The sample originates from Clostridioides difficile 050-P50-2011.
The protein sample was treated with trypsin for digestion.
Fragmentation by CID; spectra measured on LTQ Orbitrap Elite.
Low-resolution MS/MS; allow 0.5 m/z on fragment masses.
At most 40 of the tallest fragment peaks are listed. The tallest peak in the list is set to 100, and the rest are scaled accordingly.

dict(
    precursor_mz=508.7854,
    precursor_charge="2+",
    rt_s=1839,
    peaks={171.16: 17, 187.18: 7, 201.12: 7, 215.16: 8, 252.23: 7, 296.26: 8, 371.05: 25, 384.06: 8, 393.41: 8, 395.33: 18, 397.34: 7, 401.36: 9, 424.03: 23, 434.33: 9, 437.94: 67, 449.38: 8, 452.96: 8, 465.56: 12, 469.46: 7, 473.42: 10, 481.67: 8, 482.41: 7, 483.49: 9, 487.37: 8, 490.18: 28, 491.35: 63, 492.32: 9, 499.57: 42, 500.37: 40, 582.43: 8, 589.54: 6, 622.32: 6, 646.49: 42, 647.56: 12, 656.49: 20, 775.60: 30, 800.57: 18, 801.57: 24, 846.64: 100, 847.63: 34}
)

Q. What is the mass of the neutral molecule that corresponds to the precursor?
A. 1015.556 Da = 2 × (m/z − 1.00728).

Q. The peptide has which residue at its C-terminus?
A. K (lysine).

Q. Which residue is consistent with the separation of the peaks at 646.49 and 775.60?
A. Observed 129.11, residue mass 129.04, matched to glutamate (E).

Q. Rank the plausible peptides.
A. AVAEGVETIK, 99%

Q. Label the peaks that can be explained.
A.
  171.16 b2
  371.05 b4
  424.03 y8++
  473.42 y9++ or y4-NH3
  490.18 y4
  499.57 prec-H2O++
  589.54 y5
  646.49 y6
  647.56 y6 M+1
  656.49 b7
  775.60 y7
  846.64 y8
  847.63 y8 M+1

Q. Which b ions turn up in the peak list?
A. b2, b4 and b7.

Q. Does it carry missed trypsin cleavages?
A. Missed sites: 0.

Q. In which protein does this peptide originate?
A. EAL domain-containing protein (KRQ00_001646, A0A9P4D9G5), residues 595 to 604 (shared; other genes: 5).